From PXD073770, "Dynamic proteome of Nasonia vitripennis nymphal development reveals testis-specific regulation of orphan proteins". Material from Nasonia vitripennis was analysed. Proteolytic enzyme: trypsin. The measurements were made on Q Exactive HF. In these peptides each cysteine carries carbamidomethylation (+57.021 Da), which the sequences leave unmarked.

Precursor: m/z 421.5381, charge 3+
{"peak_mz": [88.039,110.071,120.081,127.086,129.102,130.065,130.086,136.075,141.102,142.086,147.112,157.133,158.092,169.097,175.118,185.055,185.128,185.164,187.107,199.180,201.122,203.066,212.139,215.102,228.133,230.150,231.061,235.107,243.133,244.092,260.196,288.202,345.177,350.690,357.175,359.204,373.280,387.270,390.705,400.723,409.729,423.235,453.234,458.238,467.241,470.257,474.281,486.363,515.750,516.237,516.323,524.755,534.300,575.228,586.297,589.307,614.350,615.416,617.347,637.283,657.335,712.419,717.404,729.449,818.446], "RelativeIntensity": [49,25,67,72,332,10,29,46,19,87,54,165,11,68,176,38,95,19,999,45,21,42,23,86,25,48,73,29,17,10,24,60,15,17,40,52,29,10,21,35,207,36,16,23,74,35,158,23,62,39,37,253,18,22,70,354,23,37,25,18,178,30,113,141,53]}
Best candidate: DVDDTKDWIR
Probability correct: 0.99
Not ruled out: none
Formula: C54H83N15O20 | Mass error: -1.1 ppm | Matched intensity: 59% | Cleavages seen: 8 of 9 | Observed mass: 1261.592 Da | Stretches of unproven order: D1-V2
Fragment annotation: 88.039 -> a1 | 158.092 -> y1-NH3 | 175.118 -> y1 | 187.107 -> a2 | 203.066 -> internal-DD-CO | 212.139 -> internal-TK-H2O | 215.102 -> b2 | 230.150 -> internal-TK | 231.061 -> internal-DD | 288.202 -> y2 | 345.177 -> internal-DTK | 350.690 -> y5-NH3++ | 359.204 -> y5++ | 400.723 -> y6-H2O++ | 409.729 -> y6++ | 458.238 -> y7-H2O++ | 467.241 -> y7++ | 474.281 -> y3 | 515.750 -> y8-H2O++ | 516.237 -> y8-NH3++ | 524.755 -> y8++ | 589.307 -> y4 | 717.404 -> y5 | 818.446 -> y6